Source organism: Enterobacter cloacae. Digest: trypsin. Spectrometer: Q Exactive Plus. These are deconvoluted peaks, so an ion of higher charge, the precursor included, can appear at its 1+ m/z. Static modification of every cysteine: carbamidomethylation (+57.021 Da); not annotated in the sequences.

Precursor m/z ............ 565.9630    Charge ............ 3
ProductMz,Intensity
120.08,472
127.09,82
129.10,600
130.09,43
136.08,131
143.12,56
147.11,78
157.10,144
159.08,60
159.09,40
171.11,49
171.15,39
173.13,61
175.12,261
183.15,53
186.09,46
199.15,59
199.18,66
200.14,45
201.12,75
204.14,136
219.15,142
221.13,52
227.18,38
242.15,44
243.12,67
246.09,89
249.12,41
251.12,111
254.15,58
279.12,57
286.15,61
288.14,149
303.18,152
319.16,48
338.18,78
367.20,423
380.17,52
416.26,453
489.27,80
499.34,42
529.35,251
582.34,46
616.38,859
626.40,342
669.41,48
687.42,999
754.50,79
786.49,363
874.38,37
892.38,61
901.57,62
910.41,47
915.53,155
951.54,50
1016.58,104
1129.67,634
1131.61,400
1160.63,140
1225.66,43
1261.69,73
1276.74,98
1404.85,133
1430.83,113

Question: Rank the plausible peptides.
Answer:
1) GVMFTGSTEVASLLQR, 0.99

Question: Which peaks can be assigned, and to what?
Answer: y6 (687.42); y5 (616.38); a2 (129.10); immonium F (120.08); y3 (416.26); y7 (786.49); y1 (175.12); y4 (529.35); y8 (915.53); y2 (303.18); b3 (288.14); b2 (157.10); y11 (1160.63); int MF-CO (251.12); y9 (1016.58); int SL (201.12); y12 (1261.69); int LL-CO (199.18); y2-NH3 (286.15); b9-H2O (892.38); int SL-CO (173.13); int TG (159.08); int MF (279.12); int VA-CO (143.12); int FT-CO (221.13); int VA (171.11); y6-H2O (669.41); int LQ (242.15); int FT (249.12); int LL (227.18)

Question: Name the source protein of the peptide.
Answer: Bifunctional protein PutA (putA, A0AB37VIL3), residues 850 to 865 (not unique: other genes encoding it, 3).